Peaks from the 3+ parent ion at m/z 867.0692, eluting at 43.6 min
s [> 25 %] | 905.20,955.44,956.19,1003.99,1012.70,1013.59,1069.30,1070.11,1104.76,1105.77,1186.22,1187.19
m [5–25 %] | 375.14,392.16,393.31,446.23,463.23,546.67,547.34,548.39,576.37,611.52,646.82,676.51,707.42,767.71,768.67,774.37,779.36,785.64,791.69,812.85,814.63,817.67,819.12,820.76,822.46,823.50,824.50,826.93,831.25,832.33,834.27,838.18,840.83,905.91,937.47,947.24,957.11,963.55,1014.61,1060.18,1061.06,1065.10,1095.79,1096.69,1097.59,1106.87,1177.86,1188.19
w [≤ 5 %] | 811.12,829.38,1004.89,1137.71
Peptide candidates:
* NNYALNTTATY(ph)AEPYRPIQYR (90%)
* NNYALNTT(ph)ATYAEPYRPIQYR (5%)
Too few site-determining ions to place the modification firmly.
Mods: phosphorylation on Y11
Share of listed intensity explained: 52%
Bonds covered: 12 of 20
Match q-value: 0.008
Protein: Plakophilin-4 (PKP4, Q99569)
Protein positions: 468-488
Organism: Homo sapiens
Observed mass: 2598.186 Da
Fragment assignments, assuming the first:
y18++: 1104.76
y16++: 1012.70
y17++: 1069.30
y15++: 955.44
y14++: 905.20
y19++: 1186.22
y18-H2O++: 1095.79
y12++: 819.12
b3+: 392.16
y6-H2O+: 814.63
y17-H2O++: 1060.18
b5+: 576.37
y11++: 768.67
b4-NH3+: 446.23
y6+: 832.33
y12+++ or y8++: 546.67
b4+: 463.23
y10++: 646.82
b3-NH3+: 375.14
b7-NH3+: 774.37
b9+: 963.55
y5+: 676.51
y9++: 611.52
b3+ isotope: 393.31

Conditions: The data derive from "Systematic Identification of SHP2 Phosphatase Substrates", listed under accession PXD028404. Organism: Homo sapiens. The sample: strain: HEK293 SHP2 knockout; material: cells; genotype: SHP2 C459S/D425A substrate-trapping mutant. The proteins were cleaved with trypsin. Which instrument and fragmentation? LTQ Orbitrap Velos and CID. The fragment scans are low resolution (about ±0.5 m/z).